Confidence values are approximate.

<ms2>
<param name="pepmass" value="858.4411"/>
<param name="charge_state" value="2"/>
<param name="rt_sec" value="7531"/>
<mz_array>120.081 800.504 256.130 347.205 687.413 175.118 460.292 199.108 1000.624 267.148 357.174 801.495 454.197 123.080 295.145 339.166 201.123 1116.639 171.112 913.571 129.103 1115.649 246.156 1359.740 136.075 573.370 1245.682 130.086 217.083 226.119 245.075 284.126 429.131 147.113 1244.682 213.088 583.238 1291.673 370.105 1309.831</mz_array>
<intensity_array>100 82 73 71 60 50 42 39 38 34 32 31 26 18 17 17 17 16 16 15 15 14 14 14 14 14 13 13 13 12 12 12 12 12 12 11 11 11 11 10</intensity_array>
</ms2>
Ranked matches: {"[Formyl]-GLGTDEDSILNLLTAR": 0.85}
Molecular formula: C72H122N20O28 | Theoretical neutral mass: 1714.8737 Da | Precursor error: -3.6 ppm | Matched intensity: 65% | Bonds covered: 14 of 15 | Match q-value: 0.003 | Observed mass: 1714.868 Da
Peak assignments: 171.112 a2+, 175.118 y1+, 199.108 b2+, 201.123 int. SI, 217.083 int. TD, 245.075 int. DE, 246.156 y2+, 256.130 b3+, 339.166 b4-H2O+, 347.205 y3+, 357.174 b4+, 454.197 b5-H2O+, 460.292 y4+, 573.370 y5+, 583.238 b6-H2O+, 687.413 y6+, 800.504 y7+, 913.571 y8+, 1000.624 y9+, 1115.649 y10+, 1244.682 y11+, 1245.682 y11+ iso1

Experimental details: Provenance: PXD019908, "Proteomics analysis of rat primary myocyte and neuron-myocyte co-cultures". Material from Rattus norvegicus was analysed. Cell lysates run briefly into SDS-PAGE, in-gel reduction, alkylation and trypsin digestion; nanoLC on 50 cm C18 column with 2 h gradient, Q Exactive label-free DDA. Conditions of this sample: material: neonatal cardiomyocyte and sympathetic neuron co-culture cells; treatment: co-culture with sympathetic stellate neurons. Digestion enzyme: trypsin. These spectra were measured on Q Exactive.